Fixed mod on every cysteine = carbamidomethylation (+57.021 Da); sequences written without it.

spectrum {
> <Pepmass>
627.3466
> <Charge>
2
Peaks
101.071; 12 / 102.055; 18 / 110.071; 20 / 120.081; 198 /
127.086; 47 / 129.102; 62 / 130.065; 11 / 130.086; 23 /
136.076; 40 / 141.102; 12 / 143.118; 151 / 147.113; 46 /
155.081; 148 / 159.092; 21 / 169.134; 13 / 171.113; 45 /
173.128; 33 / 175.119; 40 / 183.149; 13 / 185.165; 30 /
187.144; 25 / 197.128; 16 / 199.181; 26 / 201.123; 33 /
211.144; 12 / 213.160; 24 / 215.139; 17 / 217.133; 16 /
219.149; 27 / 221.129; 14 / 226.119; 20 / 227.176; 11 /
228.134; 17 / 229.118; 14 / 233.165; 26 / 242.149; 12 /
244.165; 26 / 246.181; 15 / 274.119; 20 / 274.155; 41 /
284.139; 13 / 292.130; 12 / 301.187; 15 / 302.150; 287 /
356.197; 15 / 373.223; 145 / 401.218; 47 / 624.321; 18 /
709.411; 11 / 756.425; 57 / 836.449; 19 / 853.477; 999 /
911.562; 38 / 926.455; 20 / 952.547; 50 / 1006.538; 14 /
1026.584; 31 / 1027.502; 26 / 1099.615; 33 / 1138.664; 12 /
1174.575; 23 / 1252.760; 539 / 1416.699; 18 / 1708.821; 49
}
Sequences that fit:
1) GPFVPPEELLR (confidence 0.99)
PTMs: none
Calculated monoisotopic mass: 1252.6816 Da
Cleavages seen: 5 of 10
What each peak is: y1 175.119 | y6 756.425 | y7 853.477 | y8 952.547 | y9 1099.615 | b2 155.081 | b3 302.150 | b4 401.218 | y7-NH3 836.449 | b3-H2O 284.139 | a2 127.086 | a3 274.155 | a4 373.223 | int. VP-CO 169.134 | int. VP 197.128 | int. LL-CO 199.181 | int. LL 227.176 | Imm-E 102.055 | Imm-F 120.081

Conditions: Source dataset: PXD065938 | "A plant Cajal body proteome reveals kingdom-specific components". Material from Nicotiana benthamiana was analysed. Sample conditions: material: leaf nuclear fractions and isolated Cajal bodies; extract: fluorescence-activated sorted nuclei and particles, crosslink reversed; method: label-free, Orbitrap Exploris 480, top20 HCD; pooled peak list. Peptides were generated by digestion with trypsin. Note that fragments of known charge are reported as if singly charged.